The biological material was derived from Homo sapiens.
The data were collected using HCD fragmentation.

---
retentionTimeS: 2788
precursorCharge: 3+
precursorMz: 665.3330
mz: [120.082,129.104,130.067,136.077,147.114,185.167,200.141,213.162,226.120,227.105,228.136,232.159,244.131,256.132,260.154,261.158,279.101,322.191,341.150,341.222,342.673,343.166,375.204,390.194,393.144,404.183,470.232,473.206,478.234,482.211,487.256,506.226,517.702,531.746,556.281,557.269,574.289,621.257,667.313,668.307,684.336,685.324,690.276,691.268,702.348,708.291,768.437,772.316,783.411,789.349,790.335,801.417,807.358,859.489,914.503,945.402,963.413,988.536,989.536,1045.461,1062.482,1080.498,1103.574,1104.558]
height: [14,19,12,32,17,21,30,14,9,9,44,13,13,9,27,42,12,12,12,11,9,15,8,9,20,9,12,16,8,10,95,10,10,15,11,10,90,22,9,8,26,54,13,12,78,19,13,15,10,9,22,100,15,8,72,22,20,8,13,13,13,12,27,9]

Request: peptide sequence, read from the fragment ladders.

The precursor is at m/z 665.3330, its charge is 3+, and its neutral mass is 1992.977 Da.

Series: y; read from: C-terminus; start: water plus a proton (19.018):
y1 147.114: +128.096 = K
y2 261.158: +114.044 = N
y4 487.256: +226.098 = a gap consistent with E + P
y5 574.289: +87.033 = S
y6 702.348: +128.059 = Q
y7 801.417: +99.069 = V
y8 914.503: +113.086 = L/I
End of the y ladder to MH+: 1079.48 = an open gap

b ions, from the N-terminus, starting at a proton (1.007):
b2 279.101: +278.094 = a gap consistent with D + Y, or F + M, or M + M(+15.99)
b3 393.144: +114.043 = N
b4 506.226: +113.082 = L/I
b5 621.257: +115.031 = D
b6 708.291: +87.034 = S
b7 807.358: +99.067 = V
b 1080.498: +273.140 = an open gap

Result: (278.094 Da)NLDSV(273.140 Da)LVQS(226.098 Da)NK, incomplete where a mass is shown. L stands for leucine or isoleucine, which have the same mass.

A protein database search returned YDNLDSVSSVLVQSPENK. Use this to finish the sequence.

YD weighs 278.090, for the gap of 278.094.
SSV weighs 273.132, for the gap of 273.140.
PE weighs 226.095, for the gap of 226.098.
Total: 1992.964 Da calculated, 1992.977 Da from the precursor.

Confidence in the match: near certain, 99%
Annotated peaks: y1 at 147.114, y2 at 261.158, y4 at 487.256, y4++ at 244.131, y5 at 574.289, y6 at 702.348, y7 at 801.417, y8 at 914.503, b2 at 279.101, b3 at 393.144, b4 at 506.226, b5 at 621.257, b6 at 708.291, b7 at 807.358, b10 at 1080.498, y1-H2O at 129.104, y4-NH3 at 470.232, y5-H2O at 556.281, y6-H2O at 684.336, y6-NH3 at 685.324, y6-H2O++ at 342.673, y6-NH3++ at 343.166, y7-H2O at 783.411, b6-H2O at 690.276, b6-NH3 at 691.268, b7-H2O at 789.349, b7-NH3 at 790.335, b9-H2O at 963.413, b10-H2O at 1062.482, a4 at 478.234, internal VL-CO at 185.167, internal NL-CO at 200.141, internal VL at 213.162, internal PE at 227.105, internal NL at 228.136, internal PEN at 341.150, internal LVQ at 341.222, immonium Y at 136.077